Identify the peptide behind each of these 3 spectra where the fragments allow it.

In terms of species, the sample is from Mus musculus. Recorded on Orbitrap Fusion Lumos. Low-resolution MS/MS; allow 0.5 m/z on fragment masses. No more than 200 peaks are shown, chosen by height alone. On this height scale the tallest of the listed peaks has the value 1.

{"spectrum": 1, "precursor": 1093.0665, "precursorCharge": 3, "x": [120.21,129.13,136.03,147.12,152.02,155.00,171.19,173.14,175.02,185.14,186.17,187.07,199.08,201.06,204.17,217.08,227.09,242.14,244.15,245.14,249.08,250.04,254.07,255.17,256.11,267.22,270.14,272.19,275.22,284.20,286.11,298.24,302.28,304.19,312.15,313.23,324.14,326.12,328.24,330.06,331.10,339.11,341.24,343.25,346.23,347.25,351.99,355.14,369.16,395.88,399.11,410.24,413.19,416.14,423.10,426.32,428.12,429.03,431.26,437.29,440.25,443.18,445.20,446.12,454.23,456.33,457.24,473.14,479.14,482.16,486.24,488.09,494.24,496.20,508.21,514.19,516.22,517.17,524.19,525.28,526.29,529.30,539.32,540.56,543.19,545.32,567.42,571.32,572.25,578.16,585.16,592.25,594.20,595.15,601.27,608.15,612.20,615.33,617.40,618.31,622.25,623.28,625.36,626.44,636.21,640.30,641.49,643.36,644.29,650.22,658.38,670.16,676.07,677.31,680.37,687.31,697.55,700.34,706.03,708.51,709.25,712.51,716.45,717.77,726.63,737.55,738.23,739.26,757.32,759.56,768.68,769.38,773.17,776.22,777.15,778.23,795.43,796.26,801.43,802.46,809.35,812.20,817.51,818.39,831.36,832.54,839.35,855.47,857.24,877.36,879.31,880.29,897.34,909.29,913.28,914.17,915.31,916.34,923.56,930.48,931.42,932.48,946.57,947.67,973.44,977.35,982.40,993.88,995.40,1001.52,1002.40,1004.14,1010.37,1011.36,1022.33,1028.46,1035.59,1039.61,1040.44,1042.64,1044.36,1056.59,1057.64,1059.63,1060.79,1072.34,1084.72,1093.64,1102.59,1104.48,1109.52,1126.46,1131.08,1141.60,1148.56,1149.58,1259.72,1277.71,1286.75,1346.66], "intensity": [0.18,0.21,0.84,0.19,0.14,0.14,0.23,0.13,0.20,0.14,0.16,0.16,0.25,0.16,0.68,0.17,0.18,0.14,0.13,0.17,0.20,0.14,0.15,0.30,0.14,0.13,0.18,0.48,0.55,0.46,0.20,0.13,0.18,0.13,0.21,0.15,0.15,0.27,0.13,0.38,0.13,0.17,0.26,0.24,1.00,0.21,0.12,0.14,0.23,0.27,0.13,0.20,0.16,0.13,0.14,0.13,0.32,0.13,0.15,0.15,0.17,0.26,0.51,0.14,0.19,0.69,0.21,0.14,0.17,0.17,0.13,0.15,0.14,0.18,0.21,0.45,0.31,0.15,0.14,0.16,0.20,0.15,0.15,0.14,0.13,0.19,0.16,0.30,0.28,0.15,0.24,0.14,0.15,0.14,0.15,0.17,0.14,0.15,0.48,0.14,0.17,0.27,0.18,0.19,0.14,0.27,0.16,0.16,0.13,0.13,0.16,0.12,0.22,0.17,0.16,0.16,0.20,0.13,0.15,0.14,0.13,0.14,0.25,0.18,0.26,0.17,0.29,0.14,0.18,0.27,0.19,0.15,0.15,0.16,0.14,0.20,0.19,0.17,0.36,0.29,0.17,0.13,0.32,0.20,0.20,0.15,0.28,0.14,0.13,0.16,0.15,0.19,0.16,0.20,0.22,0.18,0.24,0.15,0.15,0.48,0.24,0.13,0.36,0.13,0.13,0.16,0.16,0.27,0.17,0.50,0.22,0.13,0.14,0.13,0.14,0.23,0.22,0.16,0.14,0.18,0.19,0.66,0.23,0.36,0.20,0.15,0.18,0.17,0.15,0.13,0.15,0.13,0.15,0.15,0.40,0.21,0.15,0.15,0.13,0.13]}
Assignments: imm Y at 136.03, b2-H2O at 199.08, b2 at 217.08, y2-NH3 at 255.17, y2 at 272.19, y3 at 343.25, y4 at 456.33, y4 M+1 at 457.24, b5-H3PO4 at 524.19, y5 at 571.32, b5 at 622.25, y6 at 700.34, b6 at 709.25, b7-H2O at 778.23, y7 at 801.43, y8 at 930.48, y8 M+1 at 931.42, y9 at 1001.52, y9 M+1 at 1002.40, b9-NH3 at 1022.33, b10-H3PO4 at 1028.46, y26^3+ at 1059.63, b10 at 1126.46, y10 at 1148.56, y10 M+1 at 1149.58, y11 at 1277.71, y12-H3PO4 at 1346.66
Proposed peptide: TDS(+79.97)THSSNESEYTFS(+79.97)S(+79.97)EFAETEDIAPR, 40%; TDST(+79.97)HSSNESEYTFS(+79.97)S(+79.97)EFAETEDIAPR, 20%; TDSTHS(+79.97)SNESEYTFS(+79.97)S(+79.97)EFAETEDIAPR, 10%; TDSTHSS(+79.97)NESEYTFS(+79.97)S(+79.97)EFAETEDIAPR, 5%; something else, 25%
The doubt is over which residue is modified.

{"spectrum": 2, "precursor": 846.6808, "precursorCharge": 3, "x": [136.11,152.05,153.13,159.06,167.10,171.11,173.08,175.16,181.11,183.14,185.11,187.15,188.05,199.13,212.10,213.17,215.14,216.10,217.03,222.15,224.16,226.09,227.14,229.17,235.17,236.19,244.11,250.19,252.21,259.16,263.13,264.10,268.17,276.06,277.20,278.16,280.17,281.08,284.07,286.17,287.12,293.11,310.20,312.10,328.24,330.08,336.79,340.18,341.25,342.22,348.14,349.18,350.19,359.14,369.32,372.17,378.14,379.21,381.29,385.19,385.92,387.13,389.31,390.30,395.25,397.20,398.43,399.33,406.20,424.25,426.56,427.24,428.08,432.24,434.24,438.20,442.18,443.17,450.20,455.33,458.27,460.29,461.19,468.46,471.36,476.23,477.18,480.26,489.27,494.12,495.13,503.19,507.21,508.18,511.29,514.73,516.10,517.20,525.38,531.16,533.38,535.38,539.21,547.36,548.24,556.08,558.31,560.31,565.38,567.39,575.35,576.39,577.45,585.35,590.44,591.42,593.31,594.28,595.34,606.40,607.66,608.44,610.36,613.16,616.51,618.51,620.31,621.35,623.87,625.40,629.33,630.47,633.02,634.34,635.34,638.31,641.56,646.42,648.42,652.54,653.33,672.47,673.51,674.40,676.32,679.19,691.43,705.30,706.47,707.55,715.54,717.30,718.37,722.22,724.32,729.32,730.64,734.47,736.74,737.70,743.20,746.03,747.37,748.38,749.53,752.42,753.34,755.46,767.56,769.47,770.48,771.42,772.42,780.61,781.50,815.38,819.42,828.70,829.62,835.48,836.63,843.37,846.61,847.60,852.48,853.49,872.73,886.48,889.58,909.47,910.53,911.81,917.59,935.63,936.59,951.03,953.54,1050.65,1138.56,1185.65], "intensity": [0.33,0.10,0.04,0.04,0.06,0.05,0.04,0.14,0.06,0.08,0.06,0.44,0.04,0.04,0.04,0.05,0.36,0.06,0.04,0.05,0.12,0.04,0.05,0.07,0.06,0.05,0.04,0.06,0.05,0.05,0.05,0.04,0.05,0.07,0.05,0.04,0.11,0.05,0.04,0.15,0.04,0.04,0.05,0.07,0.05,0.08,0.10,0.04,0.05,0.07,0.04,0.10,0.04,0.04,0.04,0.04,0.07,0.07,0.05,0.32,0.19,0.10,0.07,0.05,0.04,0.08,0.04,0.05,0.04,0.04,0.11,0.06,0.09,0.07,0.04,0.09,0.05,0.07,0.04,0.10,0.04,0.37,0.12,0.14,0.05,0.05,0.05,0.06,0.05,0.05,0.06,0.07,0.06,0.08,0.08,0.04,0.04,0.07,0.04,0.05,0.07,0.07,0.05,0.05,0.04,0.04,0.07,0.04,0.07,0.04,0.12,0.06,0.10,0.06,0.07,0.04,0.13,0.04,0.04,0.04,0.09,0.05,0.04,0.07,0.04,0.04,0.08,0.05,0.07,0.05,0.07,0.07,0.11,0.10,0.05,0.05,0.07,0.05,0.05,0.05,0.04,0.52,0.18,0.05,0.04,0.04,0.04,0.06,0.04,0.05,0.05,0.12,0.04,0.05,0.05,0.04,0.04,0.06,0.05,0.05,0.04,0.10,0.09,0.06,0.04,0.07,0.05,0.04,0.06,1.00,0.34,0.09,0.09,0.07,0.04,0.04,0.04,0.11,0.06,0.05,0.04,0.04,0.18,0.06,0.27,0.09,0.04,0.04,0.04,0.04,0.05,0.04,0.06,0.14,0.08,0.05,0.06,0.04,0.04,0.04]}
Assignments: nothing assigned
Proposed peptide: no peptide assigned

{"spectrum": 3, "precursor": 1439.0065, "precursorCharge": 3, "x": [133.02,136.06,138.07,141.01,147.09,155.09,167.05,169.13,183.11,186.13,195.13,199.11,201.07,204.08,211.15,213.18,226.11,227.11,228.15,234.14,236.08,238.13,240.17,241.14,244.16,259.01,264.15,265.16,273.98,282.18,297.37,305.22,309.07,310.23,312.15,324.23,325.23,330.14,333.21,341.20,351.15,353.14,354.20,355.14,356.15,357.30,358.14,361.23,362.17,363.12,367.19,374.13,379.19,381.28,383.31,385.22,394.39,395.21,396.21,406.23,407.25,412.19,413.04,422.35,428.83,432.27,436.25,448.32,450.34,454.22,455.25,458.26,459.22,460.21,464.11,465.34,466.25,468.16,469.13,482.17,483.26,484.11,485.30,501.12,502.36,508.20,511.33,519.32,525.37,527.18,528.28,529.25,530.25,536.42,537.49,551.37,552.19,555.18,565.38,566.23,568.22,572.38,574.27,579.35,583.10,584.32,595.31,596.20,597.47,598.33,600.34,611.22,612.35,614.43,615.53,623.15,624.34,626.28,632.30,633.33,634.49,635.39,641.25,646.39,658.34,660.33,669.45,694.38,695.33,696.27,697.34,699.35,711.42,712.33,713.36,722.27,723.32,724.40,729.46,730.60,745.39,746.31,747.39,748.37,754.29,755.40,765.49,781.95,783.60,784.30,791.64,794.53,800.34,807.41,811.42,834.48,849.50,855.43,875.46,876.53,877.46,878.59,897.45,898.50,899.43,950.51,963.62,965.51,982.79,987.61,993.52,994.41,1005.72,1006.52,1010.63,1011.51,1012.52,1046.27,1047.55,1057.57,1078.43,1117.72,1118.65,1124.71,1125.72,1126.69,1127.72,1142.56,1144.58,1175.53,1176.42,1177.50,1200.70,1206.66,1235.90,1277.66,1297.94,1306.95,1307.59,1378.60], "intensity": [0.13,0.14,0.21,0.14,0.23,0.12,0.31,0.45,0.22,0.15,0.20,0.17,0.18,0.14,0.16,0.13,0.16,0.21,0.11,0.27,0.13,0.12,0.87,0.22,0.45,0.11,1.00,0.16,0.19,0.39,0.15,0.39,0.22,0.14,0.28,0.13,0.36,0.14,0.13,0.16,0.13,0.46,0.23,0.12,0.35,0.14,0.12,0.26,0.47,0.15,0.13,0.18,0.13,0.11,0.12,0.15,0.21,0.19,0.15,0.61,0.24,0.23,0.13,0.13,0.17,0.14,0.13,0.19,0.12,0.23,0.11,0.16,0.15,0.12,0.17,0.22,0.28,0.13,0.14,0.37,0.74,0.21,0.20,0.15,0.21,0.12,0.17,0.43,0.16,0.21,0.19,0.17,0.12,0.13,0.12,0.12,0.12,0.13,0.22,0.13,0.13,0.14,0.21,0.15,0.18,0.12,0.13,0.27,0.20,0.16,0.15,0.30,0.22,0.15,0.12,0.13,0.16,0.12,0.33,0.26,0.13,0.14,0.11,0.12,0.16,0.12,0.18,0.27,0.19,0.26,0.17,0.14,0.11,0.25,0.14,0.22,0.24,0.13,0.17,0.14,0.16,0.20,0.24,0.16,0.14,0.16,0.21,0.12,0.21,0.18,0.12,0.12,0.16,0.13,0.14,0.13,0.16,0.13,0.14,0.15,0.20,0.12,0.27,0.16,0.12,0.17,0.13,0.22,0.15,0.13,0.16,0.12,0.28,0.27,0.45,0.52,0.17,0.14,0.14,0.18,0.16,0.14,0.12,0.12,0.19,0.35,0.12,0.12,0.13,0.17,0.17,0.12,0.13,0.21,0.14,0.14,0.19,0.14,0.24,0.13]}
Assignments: nothing assigned
Proposed peptide: unassigned